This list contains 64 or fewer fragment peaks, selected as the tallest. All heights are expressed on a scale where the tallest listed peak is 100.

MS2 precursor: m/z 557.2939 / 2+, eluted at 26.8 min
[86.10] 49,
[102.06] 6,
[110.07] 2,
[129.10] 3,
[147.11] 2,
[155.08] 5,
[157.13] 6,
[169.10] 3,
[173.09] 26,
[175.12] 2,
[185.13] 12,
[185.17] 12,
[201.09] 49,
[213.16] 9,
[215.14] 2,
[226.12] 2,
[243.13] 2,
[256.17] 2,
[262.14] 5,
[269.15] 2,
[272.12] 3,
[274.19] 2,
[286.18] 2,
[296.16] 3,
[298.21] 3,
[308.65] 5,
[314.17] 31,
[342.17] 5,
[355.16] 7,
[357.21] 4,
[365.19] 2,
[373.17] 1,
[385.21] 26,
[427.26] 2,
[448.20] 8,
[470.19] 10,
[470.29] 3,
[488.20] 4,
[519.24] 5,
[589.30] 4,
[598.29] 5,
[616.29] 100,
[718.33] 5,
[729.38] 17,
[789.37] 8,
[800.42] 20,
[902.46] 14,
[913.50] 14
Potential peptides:
* AELAIPAGEDK: 0.99
Molecular formula: C48H80N12O18 | Precursor error: +1.7 ppm | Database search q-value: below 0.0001 | Source protein: ABC transporter substrate-binding protein (GPY51_13935, A0A6L9JQ15) | Taxon: Photorhabdus laumondii | Stretches of unproven order: A1-E2, G8-E9
Annotated peaks:
86.10,immonium L/I
102.06,immonium E
129.10,y1-H2O
147.11,y1
157.13,LA-CO internal
169.10,PA internal
173.09,a2
185.13,LA internal
201.09,b2
215.14,EL-CO internal
226.12,PAG internal
243.13,EL internal
262.14,y2
286.18,a3
296.16,b3-H2O
298.21,LAI internal
308.65,y6^2
314.17,b3
355.16,PAGE internal
357.21,a4
365.19,y7^2
373.17,y3-H2O
385.21,b4
427.26,ELAI internal
448.20,y4
470.19,PAGED internal
519.24,y5
598.29,y6-H2O
616.29,y6
729.38,y7
800.42,y8
913.50,y9
Probably co-isolated: IVLAEGEEVR/2 at m/z 557.81, with y1 175.12, b2 213.16, y2 274.19, y5 589.30, y6 718.33, y7 789.37, y8 902.46

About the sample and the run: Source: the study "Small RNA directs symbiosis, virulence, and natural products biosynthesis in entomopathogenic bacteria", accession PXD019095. Sampled organism(s): Photorhabdus laumondii. Enzymatic digestion was performed using trypsin. Source instrument: Q Exactive.